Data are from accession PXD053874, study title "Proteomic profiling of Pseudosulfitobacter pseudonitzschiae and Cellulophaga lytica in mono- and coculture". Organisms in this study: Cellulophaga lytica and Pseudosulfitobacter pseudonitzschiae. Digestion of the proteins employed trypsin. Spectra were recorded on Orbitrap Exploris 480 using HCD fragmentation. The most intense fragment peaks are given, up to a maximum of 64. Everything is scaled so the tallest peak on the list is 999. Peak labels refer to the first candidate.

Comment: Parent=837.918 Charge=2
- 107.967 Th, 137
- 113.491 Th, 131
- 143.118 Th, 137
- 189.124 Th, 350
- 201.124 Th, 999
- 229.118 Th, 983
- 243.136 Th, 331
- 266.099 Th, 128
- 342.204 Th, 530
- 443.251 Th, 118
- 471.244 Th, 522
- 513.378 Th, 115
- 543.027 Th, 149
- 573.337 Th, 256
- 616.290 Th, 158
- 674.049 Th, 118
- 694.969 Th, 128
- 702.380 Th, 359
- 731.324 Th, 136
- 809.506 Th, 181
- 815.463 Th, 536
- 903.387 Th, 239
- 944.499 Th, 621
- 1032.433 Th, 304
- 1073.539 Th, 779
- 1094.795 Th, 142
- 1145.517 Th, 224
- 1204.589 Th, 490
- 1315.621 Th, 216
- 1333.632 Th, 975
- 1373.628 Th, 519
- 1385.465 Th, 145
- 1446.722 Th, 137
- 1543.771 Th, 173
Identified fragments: 189.124: y2+, 573.337: y5+, 702.380: y6+, 815.463: y7+, 944.499: y8+, 1073.539: y9+, 1204.589: y10+, 1333.632: y11+, 1446.722: y12+, 229.118: b2+, 342.204: b3+, 471.244: b4+, 731.324: b6+, 1373.628: b11+, 1315.621: y11-H2O+, 201.124: a2+, 443.251: a4+, 243.136: internal-IE
Candidates:
1) DIIEMEEIERDLGI (confident, 99%)
Modified residues: none; Molecular formula: C71H119N17O27S; Calculated monoisotopic mass: 1673.8182 Da; Bonds covered: 10 of 13; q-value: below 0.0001; Species: Cellulophaga lytica; Measured neutral mass: 1673.821 Da